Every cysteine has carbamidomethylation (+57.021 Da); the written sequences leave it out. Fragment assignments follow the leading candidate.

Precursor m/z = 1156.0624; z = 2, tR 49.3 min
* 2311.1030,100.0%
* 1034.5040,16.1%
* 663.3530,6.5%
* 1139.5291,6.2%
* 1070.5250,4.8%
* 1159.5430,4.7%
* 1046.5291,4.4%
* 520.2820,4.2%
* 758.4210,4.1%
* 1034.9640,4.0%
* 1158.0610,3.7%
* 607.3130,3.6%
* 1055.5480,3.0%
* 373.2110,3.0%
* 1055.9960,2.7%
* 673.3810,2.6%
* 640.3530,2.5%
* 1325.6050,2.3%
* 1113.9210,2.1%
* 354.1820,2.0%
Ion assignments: y3 = 373.2110; y4 = 520.2820; y5 = 607.3130; b6 = 640.3530; y9-H2O = 1034.5040; y12 = 1325.6050
Peptide matches:
- IMPNIAAQFGESATCISFPEK (confidence 90%)
Modifications: only the fixed ones
Chemical formula: C102H159N25O32S2
Mass error: +3.4 ppm
Backbone bonds with an ion: 5 of 20
Taxon: Flavobacterium johnsoniae
Order taken from the database: I1-A6, A7-F9, G10-I16, P19-K21

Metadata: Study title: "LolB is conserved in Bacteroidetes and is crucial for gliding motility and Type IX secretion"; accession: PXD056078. Biological source: Flavobacterium johnsoniae. Enzyme: trypsin. Measurements were performed with timsTOF Pro as the instrument.